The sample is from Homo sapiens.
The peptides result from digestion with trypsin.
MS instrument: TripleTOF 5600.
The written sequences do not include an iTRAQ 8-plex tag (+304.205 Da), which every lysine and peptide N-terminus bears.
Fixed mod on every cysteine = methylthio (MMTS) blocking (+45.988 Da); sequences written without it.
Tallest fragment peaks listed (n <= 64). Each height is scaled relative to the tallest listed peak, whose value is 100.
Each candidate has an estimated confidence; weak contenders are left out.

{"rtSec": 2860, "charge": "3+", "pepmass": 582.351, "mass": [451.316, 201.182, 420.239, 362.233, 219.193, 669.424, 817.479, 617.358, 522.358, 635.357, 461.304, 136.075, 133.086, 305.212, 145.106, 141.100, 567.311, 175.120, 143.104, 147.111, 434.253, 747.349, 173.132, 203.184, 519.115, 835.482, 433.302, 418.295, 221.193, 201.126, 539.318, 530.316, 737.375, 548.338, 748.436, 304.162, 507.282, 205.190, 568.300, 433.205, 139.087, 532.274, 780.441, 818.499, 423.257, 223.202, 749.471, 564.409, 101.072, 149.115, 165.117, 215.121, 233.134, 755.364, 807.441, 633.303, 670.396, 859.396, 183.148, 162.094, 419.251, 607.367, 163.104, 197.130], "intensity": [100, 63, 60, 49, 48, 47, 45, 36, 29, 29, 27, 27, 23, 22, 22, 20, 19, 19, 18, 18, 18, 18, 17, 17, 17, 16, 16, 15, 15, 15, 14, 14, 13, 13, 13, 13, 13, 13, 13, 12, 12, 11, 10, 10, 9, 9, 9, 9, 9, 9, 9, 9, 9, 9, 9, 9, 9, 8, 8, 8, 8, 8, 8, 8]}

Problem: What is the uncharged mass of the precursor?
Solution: 1744.031 Da, i.e. (m/z − 1.00728) × 3.

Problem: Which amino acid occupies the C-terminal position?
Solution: The residue is lysine (K).

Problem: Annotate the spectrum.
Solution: 451.32 [y1], 522.36 [y2], 669.42 [y3], 362.23 [b1], 461.30 [b2], 548.34 [b3], 635.36 [b4], 748.44 [b5], 835.48 [b6], 780.44 [y4-NH3], 530.32 [b3-H2O], 617.36 [b4-H2O], 817.48 [b6-H2O], 433.30 [a2], 607.37 [a4], 101.07 [imm. Q], 305.21 [tag ion]

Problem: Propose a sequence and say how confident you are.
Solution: GVSSLSIQFAK
Conf.: 99%

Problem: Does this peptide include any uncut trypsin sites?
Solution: No, none.

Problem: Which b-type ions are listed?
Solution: b1, b2, b3, b4, b5 and b6.